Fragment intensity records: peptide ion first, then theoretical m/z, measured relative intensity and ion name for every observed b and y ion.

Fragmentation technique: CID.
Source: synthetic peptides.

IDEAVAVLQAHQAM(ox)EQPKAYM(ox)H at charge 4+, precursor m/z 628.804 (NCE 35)
BEGIN PEAKS
1. 222.441 <1> y5³⁺
2. 229.118 <121> b2
3. 254.792 <3> y6³⁺
4. 303.112 <2> y2
5. 333.157 <1> y5²⁺
6. 340.492 <12> y8³⁺
7. 358.161 <55> b3
8. 413.183 <5> y10³⁺
9. 429.198 <77> b4
10. 445.713 <5> y7²⁺
11. 455.869 <2> y11³⁺
12. 466.175 <8> y3
13. 501.555 <20> y12³⁺
14. 510.234 <41> y8²⁺
15. 525.234 <26> y13³⁺
16. 528.266 <109> b5
17. 537.213 <7> y4
18. 567.921 <47> y14³⁺
19. 574.309 <7> b11²⁺
20. 599.304 <57> b6
21. 605.615 <118> y15³⁺
22. 662.317 <964> y17³⁺
23. 665.308 <5> y5
24. 683.014 <6> b19³⁺
25. 683.300 <6> y11²⁺
26. 698.372 <53> b7
27. 719.019 <386> y19³⁺
28. 737.369 <2> b20³⁺
29. 747.375 <1> b14²⁺
30. 751.829 <18> y12²⁺
31. 762.033 <999> y20³⁺
32. 762.360 <999> y6
33. 786.380 <5> b21³⁺
34. 787.348 <15> y13²⁺
35. 811.456 <22> b8
36. 811.896 <22> b15²⁺
37. 875.925 <6> b16²⁺
38. 907.919 <19> y15²⁺
39. 939.515 <6> b9
40. 957.453 <3> y16²⁺
41. 988.499 <1> b18²⁺
42. 992.972 <10> y17²⁺
43. 1010.552 <6> b10
44. 1024.017 <1> b19²⁺
45. 1042.506 <2> y18²⁺
46. 1078.025 <1> y19²⁺
47. 1105.549 <3> b20²⁺
END PEAKS

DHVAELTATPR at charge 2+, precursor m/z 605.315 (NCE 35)
BEGIN PEAKS
1. 175.119 <9> y1
2. 253.093 <458> b2
3. 272.172 <110> y2
4. 273.156 <14> y5²⁺
5. 276.624 <2> b5²⁺
6. 329.698 <21> y6²⁺
7. 352.162 <446> b3
8. 373.219 <176> y3
9. 383.690 <2> b7²⁺
10. 394.219 <1> y7²⁺
11. 419.209 <2> b8²⁺
12. 423.199 <117> b4
13. 429.738 <1> y8²⁺
14. 444.257 <144> y4
15. 479.272 <3> y9²⁺
16. 518.259 <4> b10²⁺
17. 545.304 <312> y5
18. 547.801 <240> y10²⁺
19. 552.241 <166> b5
20. 658.388 <281> y6
21. 665.325 <177> b6
22. 766.373 <76> b7
23. 787.431 <336> y7
24. 837.410 <81> b8
25. 858.468 <999> y8
26. 938.458 <90> b9
27. 957.536 <488> y9
28. 1035.510 <4> b10
29. 1094.595 <1> y10
END PEAKS

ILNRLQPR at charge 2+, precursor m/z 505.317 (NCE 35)
BEGIN PEAKS
1. 175.119 <258> y1
2. 227.175 <152> b2
3. 249.163 <77> b4²⁺
4. 257.161 <34> y4²⁺
5. 272.172 <413> y2
6. 341.218 <67> b3
7. 392.233 <167> y6²⁺
8. 400.230 <304> y3
9. 418.261 <216> b7²⁺
10. 448.775 <379> y7²⁺
11. 513.314 <388> y4
12. 610.404 <351> b5
13. 669.415 <174> y5
14. 738.462 <999> b6
15. 783.458 <69> y6
16. 835.515 <165> b7
17. 896.542 <8> y7
END PEAKS

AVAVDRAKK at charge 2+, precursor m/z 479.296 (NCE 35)
BEGIN PEAKS
1. 147.113 <105> y1
2. 171.113 <197> b2
3. 242.150 <36> b3
4. 251.677 <24> y4²⁺
5. 275.208 <116> y2
6. 341.218 <73> b4
7. 346.245 <39> y3
8. 358.724 <307> y6²⁺
9. 394.243 <823> y7²⁺
10. 406.243 <61> b8²⁺
11. 443.777 <646> y8²⁺
12. 456.245 <439> b5
13. 502.346 <400> y4
14. 612.346 <59> b6
15. 617.373 <310> y5
16. 683.383 <40> b7
17. 716.441 <79> y6
18. 787.478 <414> y7
19. 811.478 <999> b8
END PEAKS

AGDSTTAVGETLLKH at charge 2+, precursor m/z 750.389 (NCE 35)
BEGIN PEAKS
1. 244.093 <18> b3
2. 284.172 <78> y2
3. 331.125 <24> b4
4. 397.256 <157> y3
5. 399.229 <8> y7²⁺
6. 432.173 <46> b5
7. 484.282 <43> y9²⁺
8. 510.340 <56> y4
9. 533.220 <41> b6
10. 585.330 <67> y11²⁺
11. 604.257 <89> b7
12. 611.388 <186> y5
13. 628.846 <473> y12²⁺
14. 672.854 <138> b14²⁺
15. 686.359 <130> y13²⁺
16. 703.326 <157> b8
17. 714.870 <91> y14²⁺
18. 760.347 <9> b9
19. 797.452 <999> y7
20. 889.390 <51> b10
21. 896.520 <558> y8
22. 967.557 <409> y9
23. 990.437 <27> b11
24. 1068.605 <464> y10
25. 1103.521 <57> b12
26. 1169.652 <89> y11
27. 1216.606 <176> b13
28. 1256.684 <16> y12
29. 1344.701 <370> b14
30. 1371.711 <1> y13
31. 1428.733 <1> y14
END PEAKS

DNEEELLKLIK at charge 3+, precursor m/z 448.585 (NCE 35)
BEGIN PEAKS
1. 147.113 <29> y1
2. 187.144 <7> y3²⁺
3. 230.077 <211> b2
4. 251.192 <104> y4²⁺
5. 260.197 <40> y2
6. 307.734 <78> y5²⁺
7. 359.120 <63> b3
8. 364.276 <213> y6²⁺
9. 373.281 <124> y3
10. 428.797 <523> y7²⁺
11. 486.238 <8> b8²⁺
12. 488.162 <13> b4
13. 493.318 <635> y8²⁺
14. 501.376 <17> y4
15. 542.780 <16> b9²⁺
16. 557.840 <999> y9²⁺
17. 599.322 <20> b10²⁺
18. 614.460 <60> y5
19. 614.861 <60> y10²⁺
20. 617.205 <17> b5
21. 727.544 <7> y6
22. 730.289 <8> b6
23. 843.373 <5> b7
24. 856.587 <4> y7
25. 971.468 <2> b8
26. 985.629 <1> y8
27. 1084.552 <5> b9
END PEAKS

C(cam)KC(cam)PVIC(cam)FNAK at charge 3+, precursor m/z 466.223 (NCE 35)
BEGIN PEAKS
1. 145.070 <2> b2²⁺
2. 147.113 <21> y1
3. 218.150 <14> y2
4. 225.085 <18> b3²⁺
5. 240.134 <31> y4²⁺
6. 273.612 <126> b4²⁺
7. 289.133 <30> b2
8. 320.150 <214> y5²⁺
9. 323.146 <703> b5²⁺
10. 332.193 <51> y3
11. 376.692 <374> y6²⁺
12. 379.688 <470> b6²⁺
13. 426.226 <35> y7²⁺
14. 449.164 <227> b3
15. 459.703 <352> b7²⁺
16. 474.752 <14> y8²⁺
17. 479.261 <221> y4
18. 533.238 <54> b8²⁺
19. 546.216 <93> b4
20. 554.768 <156> y9²⁺
21. 590.259 <92> b9²⁺
22. 625.778 <78> b10²⁺
23. 639.292 <999> y5
24. 645.285 <459> b5
25. 752.376 <994> y6
26. 758.369 <85> b6
27. 851.444 <8> y7
28. 918.399 <1> b7
29. 948.497 <3> y8
END PEAKS

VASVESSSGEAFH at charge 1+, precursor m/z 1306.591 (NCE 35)
BEGIN PEAKS
1. 374.182 <38> y3
2. 486.256 <85> b5
3. 503.225 <67> y4
4. 560.246 <292> y5
5. 573.288 <78> b6
6. 647.278 <358> y6
7. 660.320 <55> b7
8. 734.310 <453> y7
9. 747.352 <161> b8
10. 804.373 <41> b9
11. 821.342 <999> y8
12. 933.416 <382> b10
13. 950.385 <537> y9
14. 1004.453 <672> b11
15. 1049.453 <227> y10
16. 1136.485 <876> y11
17. 1151.521 <655> b12
18. 1207.523 <110> y12
END PEAKS